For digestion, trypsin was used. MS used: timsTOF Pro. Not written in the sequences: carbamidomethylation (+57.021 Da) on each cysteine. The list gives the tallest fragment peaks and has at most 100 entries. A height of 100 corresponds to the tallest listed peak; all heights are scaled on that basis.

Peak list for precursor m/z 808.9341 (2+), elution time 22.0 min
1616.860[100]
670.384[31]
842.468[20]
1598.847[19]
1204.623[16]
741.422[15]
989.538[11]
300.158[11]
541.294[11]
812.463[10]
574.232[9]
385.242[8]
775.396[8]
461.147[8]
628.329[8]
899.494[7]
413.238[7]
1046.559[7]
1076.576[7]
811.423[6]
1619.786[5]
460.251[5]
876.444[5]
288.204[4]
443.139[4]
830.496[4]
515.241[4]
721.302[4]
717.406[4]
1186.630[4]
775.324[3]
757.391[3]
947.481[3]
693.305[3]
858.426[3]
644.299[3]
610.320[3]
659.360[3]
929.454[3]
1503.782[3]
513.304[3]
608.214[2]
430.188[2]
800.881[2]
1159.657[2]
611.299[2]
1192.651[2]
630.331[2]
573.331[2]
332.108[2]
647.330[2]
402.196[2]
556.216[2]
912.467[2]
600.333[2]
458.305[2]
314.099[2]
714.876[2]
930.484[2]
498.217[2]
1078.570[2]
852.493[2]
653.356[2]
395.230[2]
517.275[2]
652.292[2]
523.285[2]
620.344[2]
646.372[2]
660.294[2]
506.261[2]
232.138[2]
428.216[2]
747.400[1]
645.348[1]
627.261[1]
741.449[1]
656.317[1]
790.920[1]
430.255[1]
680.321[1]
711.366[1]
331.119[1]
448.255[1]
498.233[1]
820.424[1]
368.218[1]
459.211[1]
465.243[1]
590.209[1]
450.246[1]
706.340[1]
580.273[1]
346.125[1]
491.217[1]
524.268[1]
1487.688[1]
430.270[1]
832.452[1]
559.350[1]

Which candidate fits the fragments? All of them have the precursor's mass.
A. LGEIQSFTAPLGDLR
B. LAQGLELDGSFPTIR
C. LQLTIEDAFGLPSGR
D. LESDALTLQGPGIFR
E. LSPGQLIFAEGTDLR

Option A.

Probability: 85%
Other contenders: LGELQSFTAPLGDLR [15%]
Peak identities under the best match:
288.204  y2
300.158  b3
385.242  a4
395.230  b4-H2O
413.238  b4
428.216  internal GEIQ
460.251  y4
513.304  a5
523.285  b5-H2O
524.268  b5-NH3
541.294  b5
573.331  y5
600.333  a6
610.320  b6-H2O
611.299  b6-NH3
628.329  b6
653.356  y6-NH3
659.360  y12(2+)
670.384  y6
714.876  y13-H2O(2+)
741.422  y7
747.400  a7
757.391  b7-H2O
775.396  b7
842.468  y8
858.426  b8-H2O
876.444  b8
947.481  b9
989.538  y9
1076.576  y10
1186.630  y11-H2O
1204.623  y11
1503.782  y14
1616.860  precursor